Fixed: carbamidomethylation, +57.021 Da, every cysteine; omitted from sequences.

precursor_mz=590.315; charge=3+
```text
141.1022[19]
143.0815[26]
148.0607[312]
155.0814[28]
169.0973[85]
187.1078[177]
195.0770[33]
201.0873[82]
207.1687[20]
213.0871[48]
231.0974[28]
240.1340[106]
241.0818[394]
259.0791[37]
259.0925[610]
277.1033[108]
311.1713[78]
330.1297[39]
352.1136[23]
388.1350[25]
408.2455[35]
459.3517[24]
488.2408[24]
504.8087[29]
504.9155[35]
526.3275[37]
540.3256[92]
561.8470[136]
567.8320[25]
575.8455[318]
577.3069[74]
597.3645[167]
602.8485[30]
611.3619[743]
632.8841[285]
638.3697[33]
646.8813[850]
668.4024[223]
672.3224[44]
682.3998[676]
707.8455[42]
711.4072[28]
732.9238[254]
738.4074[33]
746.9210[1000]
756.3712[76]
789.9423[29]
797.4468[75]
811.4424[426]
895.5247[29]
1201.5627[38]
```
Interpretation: GAKRRAVATPAAAAAEEE
Estimated confidence: high, 90%
Modifications: none; Bond coverage: 8 of 17; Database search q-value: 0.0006
Interpreted peaks:
141.1022: PA-CO internal
143.0815: AA internal
148.0607: y1
169.0973: PA internal
201.0873: AE internal
240.1340: b3-NH3
259.0925: y2-H2O
277.1033: y2
311.1713: PAAA internal
330.1297: AEE internal
388.1350: y3-H2O
504.8087: b10++
540.3256: b11++
575.8455: b12++
602.8485: b13-NH3++
611.3619: b13++
638.3697: b14-NH3++
646.8813: b14++
682.3998: b15++
738.4074: b16-NH3++
746.9210: b16++
811.4424: b17++

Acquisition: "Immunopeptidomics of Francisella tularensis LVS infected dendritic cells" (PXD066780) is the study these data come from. Was there a digestion step? No, the peptides were measured without protease treatment. Instrument for these spectra: Q Exactive.